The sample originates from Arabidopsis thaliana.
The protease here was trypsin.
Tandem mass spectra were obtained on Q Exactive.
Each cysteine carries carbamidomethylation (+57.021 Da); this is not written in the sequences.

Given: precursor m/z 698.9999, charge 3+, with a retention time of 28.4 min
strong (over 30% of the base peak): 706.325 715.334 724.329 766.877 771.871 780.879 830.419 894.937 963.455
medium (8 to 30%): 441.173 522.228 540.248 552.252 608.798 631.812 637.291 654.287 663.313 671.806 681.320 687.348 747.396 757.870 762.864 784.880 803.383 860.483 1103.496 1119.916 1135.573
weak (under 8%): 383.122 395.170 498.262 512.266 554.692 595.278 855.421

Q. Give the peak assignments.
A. {"441.173": "b4", "522.228": "b5-H2O", "540.248": "b5", "552.252": "b10²⁺", "608.798": "b11²⁺", "637.291": "b12²⁺", "654.287": "b6", "671.806": "b13-H2O²⁺", "715.334": "b14-H2O²⁺", "724.329": "b14²⁺", "771.871": "b15-H2O²⁺", "780.879": "b15²⁺", "830.419": "b16²⁺", "894.937": "b17²⁺", "1103.496": "b10"}

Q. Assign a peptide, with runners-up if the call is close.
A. ESSHVNPQSHLGSSLVENSS
Posterior probability: 99%

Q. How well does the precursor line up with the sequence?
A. +7.9 ppm, based on a calculated m/z of 698.9944.

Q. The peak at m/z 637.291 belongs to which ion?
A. m/z 637.291 = b12²⁺; the first 12 residues (ESSHVNPQSHLG), charge 2+.

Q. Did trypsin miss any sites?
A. Missed cleavages: none.

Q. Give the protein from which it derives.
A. Probable UMP-CMP kinase 2 (UMK2, Q6NMK6), residues 240 to 259 (not unique: other genes encoding it, 2).